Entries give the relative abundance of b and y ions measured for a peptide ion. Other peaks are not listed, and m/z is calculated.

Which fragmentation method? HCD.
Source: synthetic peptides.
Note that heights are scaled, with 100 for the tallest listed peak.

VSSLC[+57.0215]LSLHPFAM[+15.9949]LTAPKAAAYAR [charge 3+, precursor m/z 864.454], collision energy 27
175.119, int 29 (y1)
187.108, int 14 (b2)
274.140, int 10 (b3)
387.224, int 5 (b4)
424.243, int 43 (y8 2+)
480.257, int 5 (y4)
510.285, int 10 (y10 2+)
547.254, int 10 (b5)
551.294, int 10 (y5)
622.331, int 19 (y6)
660.339, int 5 (b6)
675.864, int 5 (y13 2+)
730.357, int 10 (b13 2+)
747.371, int 5 (b7)
749.398, int 10 (y14 2+)
750.426, int 14 (y7)
797.924, int 100 (y15 2+)
847.478, int 81 (y8)
860.455, int 10 (b8)
866.454, int 76 (y16 2+)
918.516, int 33 (y9)
922.996, int 24 (y17 2+)
966.512, int 48 (y18 2+)
997.514, int 33 (b9)
1019.563, int 19 (y10)
1023.054, int 38 (y19 2+)
1094.566, int 10 (b10)
1103.069, int 43 (y20 2+)
1159.611, int 10 (y21 2+)
1203.127, int 10 (y22 2+)
1246.643, int 5 (y23 2+)
1594.841, int 10 (y15)
1744.876, int 5 (b16)

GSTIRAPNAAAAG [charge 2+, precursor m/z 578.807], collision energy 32
145.061, int 2 (b2)
147.076, int 41 (y2)
218.114, int 15 (y3)
289.151, int 2 (y4)
360.188, int 1 (y5)
399.217, int 11 (b8 2+)
399.714, int 3 (y9 2+)
434.735, int 90 (b9 2+)
456.257, int 20 (y10 2+)
470.254, int 100 (b10 2+)
505.773, int 39 (b11 2+)
506.780, int 4 (y11 2+)
515.294, int 15 (b5)
541.291, int 5 (b12 2+)
571.283, int 1 (y7)
586.331, int 16 (b6)
683.383, int 2 (b7)
797.426, int 16 (b8)
798.422, int 11 (y9)
868.464, int 37 (b9)
911.506, int 19 (y10)
939.501, int 56 (b10)
1010.538, int 34 (b11)
1012.553, int 5 (y11)

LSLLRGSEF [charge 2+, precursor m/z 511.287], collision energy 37
166.086, int 32 (y1)
201.123, int 17 (b2)
314.207, int 2 (b3)
583.393, int 2 (b5)
595.283, int 13 (y5)
640.414, int 1 (b6)
708.367, int 37 (y6)
727.446, int 4 (b7)
821.452, int 63 (y7)
856.489, int 13 (b8)
908.484, int 100 (y8)

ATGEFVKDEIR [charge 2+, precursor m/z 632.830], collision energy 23
173.092, int 15 (b2)
175.119, int 17 (y1)
230.114, int 2 (b3)
288.203, int 89 (y2)
359.156, int 20 (b4)
417.246, int 27 (y3)
453.756, int 19 (y7 2+)
506.225, int 14 (b5)
518.277, int 11 (y8 2+)
532.273, int 24 (y4)
546.788, int 100 (y9 2+)
597.312, int 53 (y10 2+)
605.293, int 17 (b6)
660.367, int 53 (y5)
733.388, int 2 (b7)
759.436, int 30 (y6)
848.415, int 14 (b8)
906.504, int 29 (y7)
977.457, int 38 (b9)
1035.547, int 3 (y8)
1090.542, int 7 (b10)
1092.568, int 16 (y9)

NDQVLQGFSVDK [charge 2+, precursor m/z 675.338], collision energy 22
147.113, int 6 (y1)
230.077, int 18 (b2)
262.140, int 17 (y2)
358.136, int 61 (b3)
361.208, int 6 (y3)
447.240, int 1 (y8 2+)
448.240, int 26 (y4)
457.204, int 68 (b4)
560.803, int 21 (y10 2+)
570.288, int 24 (b5)
595.309, int 8 (y5)
618.317, int 6 (y11 2+)
652.330, int 58 (y6)
698.347, int 14 (b6)
755.368, int 3 (b7)
780.389, int 49 (y7)
893.473, int 100 (y8)
902.437, int 8 (b8)
989.469, int 1 (b9)
992.541, int 40 (y9)
1088.537, int 1 (b10)
1120.600, int 12 (y10)
1203.564, int 1 (b11)